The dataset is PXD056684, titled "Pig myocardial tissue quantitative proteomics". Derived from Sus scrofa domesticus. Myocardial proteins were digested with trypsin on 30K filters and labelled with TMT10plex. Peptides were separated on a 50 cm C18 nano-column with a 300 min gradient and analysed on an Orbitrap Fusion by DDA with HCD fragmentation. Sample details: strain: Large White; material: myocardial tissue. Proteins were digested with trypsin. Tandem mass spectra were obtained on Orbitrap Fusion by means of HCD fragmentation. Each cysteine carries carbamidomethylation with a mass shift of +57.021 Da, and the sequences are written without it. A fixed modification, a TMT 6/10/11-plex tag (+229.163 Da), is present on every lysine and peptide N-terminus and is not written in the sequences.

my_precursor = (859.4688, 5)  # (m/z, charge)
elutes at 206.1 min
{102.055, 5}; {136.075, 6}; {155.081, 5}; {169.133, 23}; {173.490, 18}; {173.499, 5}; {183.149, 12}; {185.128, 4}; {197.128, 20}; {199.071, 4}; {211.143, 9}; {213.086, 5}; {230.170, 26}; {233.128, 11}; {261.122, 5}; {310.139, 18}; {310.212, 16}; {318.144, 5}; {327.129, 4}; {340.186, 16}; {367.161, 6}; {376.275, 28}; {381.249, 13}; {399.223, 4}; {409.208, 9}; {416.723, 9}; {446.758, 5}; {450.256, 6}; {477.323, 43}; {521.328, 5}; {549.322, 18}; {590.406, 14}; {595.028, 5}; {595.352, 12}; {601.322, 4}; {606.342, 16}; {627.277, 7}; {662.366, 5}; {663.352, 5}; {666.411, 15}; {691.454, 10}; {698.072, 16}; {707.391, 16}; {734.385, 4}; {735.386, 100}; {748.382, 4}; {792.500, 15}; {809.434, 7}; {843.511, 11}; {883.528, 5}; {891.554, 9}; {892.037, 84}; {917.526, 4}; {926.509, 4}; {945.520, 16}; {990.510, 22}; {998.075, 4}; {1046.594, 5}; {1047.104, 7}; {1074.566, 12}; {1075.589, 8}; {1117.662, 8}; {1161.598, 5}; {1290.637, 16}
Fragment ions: 376.275 is y1+ +K; 477.323 is y2+ +T; 590.406 is y3+ +I; 691.454 is y4+ +T; 792.500 is y5+ +T; 1117.662 is y8+ +PEV; 843.511 is y11++ +PKN; 892.037 is y12++ +P; 595.028 is y12+++; 998.075 is y14++ +PD; 1046.594 is y15++ +P; 698.072 is y15+++; 450.256 is b2+ +YG; 549.322 is b3+ +V; 606.342 is b4+ +G; 735.386 is b5+ +E; 945.520 is b7+ +PL; 1074.566 is b8+ +E; 1161.598 is b9+ +S; 1290.637 is b10+ +E; 883.528 is y12-NH3++; 521.328 is a3+; 707.391 is a5+; 917.526 is a7+; 155.081 is int GP; 169.133 is int PV-CO; 183.149 is int PL-CO; 185.128 is int LA; 197.128 is int PV; 211.143 is int PL; 213.086 is int DP; 233.128 is int PY-CO; 261.122 is int PY; 310.139 is int PPD; 310.212 is int PVL; 318.144 is int PYG; 340.186 is int EPL; 367.161 is int GPPD; 381.249 is int PVLA; 399.223 is int LAVD; 627.277 is int PYGPPD; 666.411 is int PPKN; 102.055 is E immonium; 136.075 is Y immonium; 230.170 is intact tag; 1047.104 is y15++ iso1
Assignment: YGVGEPLESEPVLAVDPYGPPDPPKNPEVTTITK
Confidence: very high, 99%
Matched intensity: 83%
Neutral mass: 4292.308 Da